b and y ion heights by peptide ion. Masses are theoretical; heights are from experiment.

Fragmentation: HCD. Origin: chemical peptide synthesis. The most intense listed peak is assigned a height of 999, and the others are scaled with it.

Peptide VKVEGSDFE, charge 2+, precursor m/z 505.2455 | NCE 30
148.060[999] (y1),
228.171[150] (b2),
295.129[310] (y2),
327.239[90] (b3),
358.185[80] (b7(2+)),
456.282[90] (b4),
600.335[70] (b6),
715.362[699] (b7),
862.430[260] (b8),
910.415[70] (y8)

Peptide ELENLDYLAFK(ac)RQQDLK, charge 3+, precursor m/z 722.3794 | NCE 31
147.113[230] (y1),
243.134[160] (b2),
260.197[500] (y2),
372.177[20] (b3),
375.224[70] (y3),
552.812[150] (y8(2+)),
588.330[310] (y9(2+)),
644.872[320] (y10(2+)),
726.404[689] (y11(2+)),
783.917[999] (y12(2+)),
787.442[100] (y6),
840.459[430] (y13(2+)),
897.481[529] (y14(2+)),
957.548[100] (y7),
962.002[480] (y15(2+)),
1018.544[20] (y16(2+)),
1104.616[180] (y8),
1175.653[330] (y9),
1288.737[80] (y10)

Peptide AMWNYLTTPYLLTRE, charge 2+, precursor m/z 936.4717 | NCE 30
203.085[70] (b2),
304.162[70] (y2),
389.164[120] (b3),
405.209[160] (y3),
503.207[150] (b4),
518.293[180] (y4),
631.377[60] (y5),
666.270[230] (b5),
779.354[60] (b6),
794.441[30] (y6),
880.402[20] (b7),
891.493[999] (y7),
992.541[500] (y8),
1093.589[989] (y9),
1206.673[669] (y10),
1369.736[300] (y11),
1483.779[190] (y12),
1669.858[30] (y13)

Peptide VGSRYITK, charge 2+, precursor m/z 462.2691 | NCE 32
147.113[979] (y1),
157.097[210] (b2),
248.160[609] (y2),
361.245[100] (y3),
400.230[180] (b4),
412.735[340] (y7(2+)),
563.294[380] (b5),
676.378[859] (b6),
767.441[200] (y6),
777.425[659] (b7),
824.462[999] (y7)

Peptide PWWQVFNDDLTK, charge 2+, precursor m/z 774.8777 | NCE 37
147.113[110] (y1),
248.160[200] (y2),
284.139[999] (b2),
361.245[120] (y3),
470.219[130] (b3),
476.271[150] (y4),
591.298[90] (y5),
598.277[130] (b4),
697.346[50] (b5),
705.341[150] (y6),
844.414[10] (b6),
852.410[270] (y7),
951.478[180] (y8),
1079.537[80] (y9),
1188.511[10] (b9),
1265.616[140] (y10),
1451.695[20] (y11)

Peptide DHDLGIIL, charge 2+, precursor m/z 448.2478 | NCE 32
132.102[490] (y1),
245.186[180] (y2),
253.093[270] (b2),
368.120[280] (b3),
481.204[160] (b4),
538.226[999] (b5),
651.310[769] (b6),
764.394[70] (b7)

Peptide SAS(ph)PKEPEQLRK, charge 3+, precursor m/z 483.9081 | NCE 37
147.113[50] (y1),
159.076[50] (b2),
208.653[20] (y3(2+)),
272.682[70] (y4(2+)),
303.214[100] (y2),
326.075[20] (b3),
385.730[350] (y6(2+)),
450.251[50] (y7(2+)),
514.298[130] (y8(2+)),
544.357[869] (y4),
562.825[200] (y9(2+)),
673.399[340] (y5),
680.265[20] (b6),
770.452[999] (y6),
899.495[380] (y7),
1027.589[70] (y8)

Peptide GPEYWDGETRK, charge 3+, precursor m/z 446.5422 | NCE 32
147.113[40] (y1),
155.081[430] (b2),
284.124[190] (b3),
295.666[200] (y5(2+)),
303.214[40] (y2),
353.180[80] (y6(2+)),
404.262[500] (y3),
527.751[190] (y8(2+)),
533.304[170] (y4),
590.326[999] (y5),
592.273[110] (y9(2+)),
705.353[999] (y6),
891.432[390] (y7)

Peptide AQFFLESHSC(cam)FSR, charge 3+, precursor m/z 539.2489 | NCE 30
175.119[90] (y1),
200.103[769] (b2),
262.151[50] (y2),
347.171[100] (b3),
397.174[100] (y6(2+)),
409.219[60] (y3),
440.690[270] (y7(2+)),
494.240[10] (b4),
505.211[250] (y8(2+)),
561.753[579] (y9(2+)),
569.250[100] (y4),
635.288[619] (y10(2+)),
656.282[380] (y5),
708.822[999] (y11(2+)),
793.341[260] (y6),
880.373[440] (y7),
1009.416[340] (y8),
1122.500[210] (y9)

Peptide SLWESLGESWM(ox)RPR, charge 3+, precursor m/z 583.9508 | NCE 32
175.119[180] (y1),
201.123[200] (b2),
272.172[70] (y2),
387.203[40] (b3),
424.713[60] (y6(2+)),
489.235[20] (y7(2+)),
516.245[30] (b4),
517.745[180] (y8(2+)),
574.287[130] (y9(2+)),
575.308[10] (y4),
617.803[659] (y10(2+)),
682.325[679] (y11(2+)),
761.388[10] (y5),
775.364[999] (y12(2+)),
1147.568[10] (y9)

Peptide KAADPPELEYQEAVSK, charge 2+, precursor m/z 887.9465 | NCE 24
147.113[20] (y1),
200.139[20] (b2),
234.145[110] (y2),
271.176[30] (b3),
333.213[30] (y3),
386.203[999] (b4),
404.250[40] (y4),
483.256[10] (b5),
533.293[20] (y5),
621.804[10] (b11(2+)),
661.352[10] (y6),
686.325[60] (b12(2+)),
695.348[330] (y12(2+)),
709.352[10] (b7),
721.844[60] (b13(2+)),
771.378[20] (b14(2+)),
814.894[20] (b15(2+)),
822.436[20] (b8),
824.415[40] (y7),
951.478[30] (b9),
953.457[20] (y8),
1066.542[20] (y9),
1114.542[10] (b10),
1292.637[40] (y11),
1371.643[20] (b12),
1389.690[619] (y12),
1442.680[20] (b13),
1504.717[20] (y13),
1541.748[40] (b14),
1575.754[10] (y14),
1646.791[10] (y15)

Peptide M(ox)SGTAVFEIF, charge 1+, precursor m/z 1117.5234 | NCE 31
235.075[370] (b2),
393.144[370] (b4),
464.181[888] (b5),
563.249[999] (b6),
710.318[432] (b7),
839.360[296] (b8)